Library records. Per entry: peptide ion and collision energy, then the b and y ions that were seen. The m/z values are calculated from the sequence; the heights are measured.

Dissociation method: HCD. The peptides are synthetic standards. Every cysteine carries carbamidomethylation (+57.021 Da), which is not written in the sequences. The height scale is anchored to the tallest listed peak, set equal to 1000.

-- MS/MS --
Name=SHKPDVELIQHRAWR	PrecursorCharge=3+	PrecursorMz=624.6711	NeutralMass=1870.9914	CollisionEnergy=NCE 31
[175.119,31] = y1|[225.098,409] = b2|[353.193,75] = b3|[361.198,3] = y2|
[363.201,2] = y5++|[427.231,4] = y6++|[432.235,8] = y3|[483.773,3] = y7++|
[510.280,2] = b9++|[540.315,32] = y8++|[565.273,6] = b5|[604.836,13] = y9++|
[654.370,148] = y10++|[664.341,3] = b6|[711.884,32] = y11++|[725.395,7] = y5|
[760.410,1000] = y12++|[793.384,5] = b7|[824.458,283] = y13++|[853.454,3] = y6|
[966.538,3] = y7

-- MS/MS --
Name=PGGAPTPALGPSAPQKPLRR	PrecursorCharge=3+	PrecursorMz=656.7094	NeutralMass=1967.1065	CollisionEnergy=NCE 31
[155.081,109] = b2|[175.119,119] = y1|[212.103,381] = b3|[283.140,417] = b4|
[380.193,25] = b5|[447.785,29] = y7++|[481.241,39] = b6|[541.357,15] = y4|
[575.346,62] = y10++|[603.857,115] = y11++|[660.399,78] = y12++|[695.917,43] = y13++|
[744.444,534] = y14++|[794.968,100] = y15++|[843.494,1000] = y16++|[879.013,40] = y17++|
[907.523,137] = y18++|[936.034,373] = y19++|[1149.685,12] = y10

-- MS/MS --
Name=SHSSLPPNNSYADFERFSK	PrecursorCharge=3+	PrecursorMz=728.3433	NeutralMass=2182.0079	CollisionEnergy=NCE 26
[147.113,45] = y1|[225.098,455] = b2|[234.145,15] = y2|[312.130,81] = b3|
[399.162,45] = b4|[407.216,47] = y6++|[467.723,14] = b9++|[500.248,56] = y8++|
[511.239,49] = b10++|[512.246,202] = b5|[581.780,14] = y9++|[609.299,19] = b6|
[682.318,50] = y11++|[706.352,26] = b7|[787.865,19] = y13++|[813.425,49] = y6|
[820.395,18] = b8|[836.392,1000] = y14++|[892.934,56] = y15++|[928.452,46] = y7|
[936.450,172] = y16++|[979.966,557] = y17++|[999.489,89] = y8|[1162.553,45] = y9|
[1249.585,23] = y10

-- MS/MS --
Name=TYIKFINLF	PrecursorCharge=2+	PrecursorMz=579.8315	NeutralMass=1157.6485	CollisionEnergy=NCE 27
[166.086,739] = y1|[265.118,615] = b2|[279.170,276] = y2|[378.202,77] = b3|
[393.213,31] = y3|[440.750,175] = b7++|[497.292,45] = b8++|[506.297,44] = y4|
[653.366,133] = y5|[766.450,223] = b6|[781.461,247] = y6|[880.493,1000] = b7|
[894.545,729] = y7|[993.577,356] = b8|[1057.608,26] = y8

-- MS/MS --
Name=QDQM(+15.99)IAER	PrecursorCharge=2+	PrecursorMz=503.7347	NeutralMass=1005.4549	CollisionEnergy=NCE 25
[175.119,291] = y1|[244.093,187] = b2|[304.162,215] = y2|[375.199,1000] = y3|
[382.192,136] = y6++|[488.283,522] = y4|[635.318,297] = y5|[763.377,176] = y6|
[878.404,145] = y7

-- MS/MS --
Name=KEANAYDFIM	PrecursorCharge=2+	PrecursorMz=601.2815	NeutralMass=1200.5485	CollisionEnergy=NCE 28
[150.058,549] = y1|[258.145,6] = b2|[263.142,194] = y2|[329.182,14] = b3|
[339.166,7] = b6++|[396.680,76] = b7++|[410.211,8] = y3|[443.225,15] = b4|
[470.214,44] = b8++|[514.262,62] = b5|[526.756,9] = b9++|[677.325,67] = b6|
[759.338,6] = y6|[792.352,424] = b7|[939.421,1000] = b8|[1052.505,362] = b9

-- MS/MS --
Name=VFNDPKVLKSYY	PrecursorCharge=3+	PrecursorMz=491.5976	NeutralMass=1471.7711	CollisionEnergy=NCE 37
[182.081,1000] = y1|[247.144,657] = b2|[345.145,506] = y2|[361.187,192] = b3|
[432.177,71] = y3|[450.763,237] = y7++|[476.214,120] = b4|[499.289,905] = y8++|
[556.803,77] = y9++|[560.271,702] = y4|[613.824,104] = y10++|[646.356,25] = b11++|
[673.356,578] = y5|[687.359,192] = y11++|[701.362,251] = b6|[772.424,513] = y6|
[800.430,20] = b7|[900.519,379] = y7|[913.514,43] = b8|[997.572,305] = y8|
[1112.599,23] = y9

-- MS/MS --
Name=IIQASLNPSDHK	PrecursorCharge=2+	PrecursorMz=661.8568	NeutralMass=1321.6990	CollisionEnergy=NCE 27
[147.113,51] = y1|[227.175,388] = b2|[284.172,251] = y2|[355.234,445] = b3|
[399.199,30] = y3|[426.271,156] = b4|[484.743,30] = y9++|[486.231,32] = y4|
[513.303,89] = b5|[548.773,1000] = y10++|[583.283,552] = y5|[605.315,415] = y11++|
[626.387,58] = b6|[697.326,377] = y6|[740.430,79] = b7|[810.410,261] = y7|
[897.442,586] = y8|[968.480,932] = y9|[1039.542,28] = b10|[1096.538,606] = y10|
[1176.601,35] = b11

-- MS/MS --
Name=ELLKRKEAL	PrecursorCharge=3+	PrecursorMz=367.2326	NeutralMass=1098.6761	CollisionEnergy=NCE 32
[132.102,863] = y1|[203.139,197] = y2|[243.134,54] = b2|[308.692,75] = y5++|
[372.740,870] = y6++|[384.758,65] = b6++|[429.282,1000] = y7++|[449.279,256] = b7++|
[460.277,34] = y4|[484.798,602] = b8++|[485.824,205] = y8++|[616.378,180] = y5|
[744.473,548] = y6|[768.509,35] = b6|[857.557,121] = y7

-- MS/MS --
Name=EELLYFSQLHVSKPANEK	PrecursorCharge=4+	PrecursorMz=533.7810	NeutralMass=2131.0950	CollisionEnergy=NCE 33
[147.113,146] = y1|[259.092,292] = b2|[276.155,21] = y2|[279.648,83] = y5++|
[337.186,21] = y9+++|[372.177,118] = b3|[390.198,23] = y3|[436.745,25] = y8++|
[446.577,30] = y12+++|[461.235,59] = y4|[495.600,104] = y13+++|[505.275,306] = y9++|
[549.954,37] = y14+++|[558.288,418] = y5|[561.817,160] = y10++|[625.846,86] = y11++|
[669.362,1000] = y12++|[686.383,70] = y6|[742.896,717] = y13++|[773.415,298] = y7|
[824.428,268] = y14++|[872.484,185] = y8|[880.970,30] = y15++|[882.424,24] = b7|
[1009.543,162] = y9|[1122.627,32] = y10

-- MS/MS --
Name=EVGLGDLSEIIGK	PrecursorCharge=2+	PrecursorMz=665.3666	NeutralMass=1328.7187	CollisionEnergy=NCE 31
[147.113,192] = y1|[204.134,324] = y2|[229.118,238] = b2|[286.140,335] = b3|
[317.218,244] = y3|[430.302,131] = y4|[559.345,70] = y5|[646.377,333] = y6|
[759.461,172] = y7|[771.388,453] = b8|[874.488,203] = y8|[931.509,1000] = y9|
[1101.615,604] = y11

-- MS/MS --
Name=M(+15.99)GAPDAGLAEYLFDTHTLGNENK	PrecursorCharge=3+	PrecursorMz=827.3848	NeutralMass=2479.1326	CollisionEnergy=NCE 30
[147.113,25] = y1|[205.064,1000] = b2|[261.156,90] = y2|[276.101,803] = b3|
[390.198,21] = y3|[456.730,14] = y8++|[488.181,9] = b5|[504.241,22] = y4|
[507.254,42] = y9++|[559.218,12] = b6|[561.263,105] = y5|[616.240,8] = b7|
[638.302,15] = y11++|[674.347,59] = y6|[694.844,17] = y12++|[729.324,10] = b8|
[775.394,69] = y7|[776.376,53] = y13++|[800.361,20] = b9|[840.897,7] = y14++|
[876.415,40] = y15++|[912.453,43] = y8|[932.957,15] = y16++|[961.468,40] = y17++|
[996.987,35] = y18++|[1013.501,72] = y9|[1045.978,8] = b20++|[1054.500,10] = y19++|
[1103.027,148] = y20++|[1128.528,61] = y10|[1138.545,9] = y21++|[1275.596,81] = y11|
[1388.680,48] = y12|[1551.744,34] = y13|[1680.786,21] = y14|[1751.823,14] = y15

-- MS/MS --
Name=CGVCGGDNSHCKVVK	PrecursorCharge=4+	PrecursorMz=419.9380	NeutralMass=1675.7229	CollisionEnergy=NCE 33
[147.113,589] = y1|[218.059,541] = b2|[246.181,310] = y2|[317.128,1000] = b3|
[345.250,67] = y3|[385.721,162] = y6++|[429.237,185] = y7++|[473.345,42] = y4|
[477.158,62] = b4|[486.258,309] = y8++|[534.180,52] = b5|[543.772,156] = y9++|
[572.282,178] = y10++|[600.793,175] = y11++|[633.375,136] = y5|[770.434,56] = y6